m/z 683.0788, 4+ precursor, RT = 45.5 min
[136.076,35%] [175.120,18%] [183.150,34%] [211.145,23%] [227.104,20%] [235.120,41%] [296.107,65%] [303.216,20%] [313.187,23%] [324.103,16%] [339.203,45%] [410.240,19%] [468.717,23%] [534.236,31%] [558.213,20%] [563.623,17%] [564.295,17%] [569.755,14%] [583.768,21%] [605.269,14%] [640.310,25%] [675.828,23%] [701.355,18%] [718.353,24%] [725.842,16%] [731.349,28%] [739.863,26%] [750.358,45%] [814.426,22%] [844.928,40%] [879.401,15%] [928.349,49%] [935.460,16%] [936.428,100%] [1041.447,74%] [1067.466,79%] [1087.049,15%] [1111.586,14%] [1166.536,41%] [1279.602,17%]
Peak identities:
| m/z | ion |
|---|---|
| 175.120 | y1 |
| 303.216 | y2 |
| 750.358 | y6 |
| 879.401 | y7 |
| 936.428 | y8 |
| 468.717 | y8^2+ |
| 1067.466 | y9 |
| 534.236 | y9^2+ |
| 1166.536 | y10 |
| 583.768 | y10^2+ |
| 1279.602 | y11 |
| 640.310 | y11^2+ |
| 675.828 | y12^2+ |
| 739.863 | y13^2+ |
| 844.928 | y15^2+ |
| 563.623 | y15^3+ |
| 324.103 | b2 |
| 558.213 | b4 |
| 928.349 | b8 |
| 1041.447 | b9 |
| 569.755 | b10^2+ |
| 725.842 | b13^2+ |
| 731.349 | y13-NH3^2+ |
| 296.107 | a2 |
| 183.150 | int LP-CO |
| 211.145 | int LP |
| 235.120 | int PH |
| 313.187 | int LQA |
| 339.203 | int PLQ |
| 410.240 | int PLQA |
| 605.269 | int PHPGSE |
| 136.076 | immonium Y |
Best hit: C[+57.0215]YPHPGSELPLQALVMGEGTC[+57.0215]EKR 99%
PTMs: carbamidomethylation on C1 and carbamidomethylation on C21; Formula: C116H185N33O37S3; Matched intensity: 88%; Cleavages seen: 15 of 23; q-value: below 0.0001; Protein match: Insulin-like growth factor-binding protein 2 (IGFBP2, P18065); Residues: 111-134

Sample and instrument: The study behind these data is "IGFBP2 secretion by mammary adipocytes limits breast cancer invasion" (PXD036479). Origin (species): Homo sapiens. Sample details: material: conditioned medium; extract: GFP-trap immunoprecipitation after DTBP cross-linking. Protein cleavage by trypsin. Fragmentation: HCD; instrument: Q Exactive HF.